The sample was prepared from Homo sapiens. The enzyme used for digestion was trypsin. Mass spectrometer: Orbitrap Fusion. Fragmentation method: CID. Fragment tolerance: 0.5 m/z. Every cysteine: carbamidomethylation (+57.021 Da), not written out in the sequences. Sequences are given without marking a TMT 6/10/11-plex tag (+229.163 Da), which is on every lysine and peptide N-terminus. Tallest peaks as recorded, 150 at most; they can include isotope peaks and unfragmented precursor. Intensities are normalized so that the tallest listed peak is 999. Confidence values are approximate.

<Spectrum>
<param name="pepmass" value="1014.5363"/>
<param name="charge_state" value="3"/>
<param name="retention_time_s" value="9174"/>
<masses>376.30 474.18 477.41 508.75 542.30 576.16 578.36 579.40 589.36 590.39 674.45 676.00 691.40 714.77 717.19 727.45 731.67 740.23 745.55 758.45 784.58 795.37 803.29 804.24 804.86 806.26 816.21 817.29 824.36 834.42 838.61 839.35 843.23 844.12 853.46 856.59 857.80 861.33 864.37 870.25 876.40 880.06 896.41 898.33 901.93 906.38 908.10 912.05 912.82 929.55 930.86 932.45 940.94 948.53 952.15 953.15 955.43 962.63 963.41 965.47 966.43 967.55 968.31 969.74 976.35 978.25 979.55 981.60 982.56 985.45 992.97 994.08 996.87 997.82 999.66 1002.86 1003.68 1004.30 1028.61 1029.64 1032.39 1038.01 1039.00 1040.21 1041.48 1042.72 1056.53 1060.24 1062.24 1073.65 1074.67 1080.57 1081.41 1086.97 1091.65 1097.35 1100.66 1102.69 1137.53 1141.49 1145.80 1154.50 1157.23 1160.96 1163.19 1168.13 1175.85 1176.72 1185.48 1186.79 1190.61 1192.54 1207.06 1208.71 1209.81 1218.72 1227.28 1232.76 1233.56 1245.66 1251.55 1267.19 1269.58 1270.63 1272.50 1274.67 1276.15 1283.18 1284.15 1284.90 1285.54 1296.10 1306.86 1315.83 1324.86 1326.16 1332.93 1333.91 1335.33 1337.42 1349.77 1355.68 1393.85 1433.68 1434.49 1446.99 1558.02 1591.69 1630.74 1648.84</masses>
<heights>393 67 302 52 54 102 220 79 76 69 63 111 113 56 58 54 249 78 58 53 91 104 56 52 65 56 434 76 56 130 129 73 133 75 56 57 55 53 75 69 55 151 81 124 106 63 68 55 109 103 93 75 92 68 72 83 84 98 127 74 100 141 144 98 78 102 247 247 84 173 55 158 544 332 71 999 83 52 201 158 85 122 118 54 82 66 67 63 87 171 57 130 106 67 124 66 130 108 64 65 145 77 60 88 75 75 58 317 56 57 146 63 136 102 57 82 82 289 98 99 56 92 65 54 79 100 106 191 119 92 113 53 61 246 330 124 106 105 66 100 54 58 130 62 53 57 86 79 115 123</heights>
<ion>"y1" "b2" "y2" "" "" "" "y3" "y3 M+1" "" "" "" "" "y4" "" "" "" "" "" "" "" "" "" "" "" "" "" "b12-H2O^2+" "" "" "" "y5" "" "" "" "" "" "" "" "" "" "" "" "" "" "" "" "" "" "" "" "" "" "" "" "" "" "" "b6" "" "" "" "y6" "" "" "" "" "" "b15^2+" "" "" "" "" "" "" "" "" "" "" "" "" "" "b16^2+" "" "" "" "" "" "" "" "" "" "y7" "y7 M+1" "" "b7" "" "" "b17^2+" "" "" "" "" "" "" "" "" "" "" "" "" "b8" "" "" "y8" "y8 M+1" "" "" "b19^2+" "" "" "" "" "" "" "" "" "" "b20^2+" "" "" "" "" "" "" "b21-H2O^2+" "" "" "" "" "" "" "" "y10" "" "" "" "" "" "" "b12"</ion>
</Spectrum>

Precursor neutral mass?
3040.587 Da = 3 × (m/z − 1.00728).

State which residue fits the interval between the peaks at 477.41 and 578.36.
Taking the difference yields 100.95, in agreement with threonine (T), residue mass 101.05.

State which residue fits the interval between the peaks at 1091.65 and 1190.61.
A difference of 98.96 is observed; it matches valine (V), residue mass 99.07.

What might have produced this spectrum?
{"EDIDLFEVEDTIGQQLEFLTTK": 0.99}

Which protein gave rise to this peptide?
Interferon-induced protein with tetratricopeptide repeats 5 (IFIT5, Q13325), residues 27 to 48.

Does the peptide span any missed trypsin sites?
No missed sites.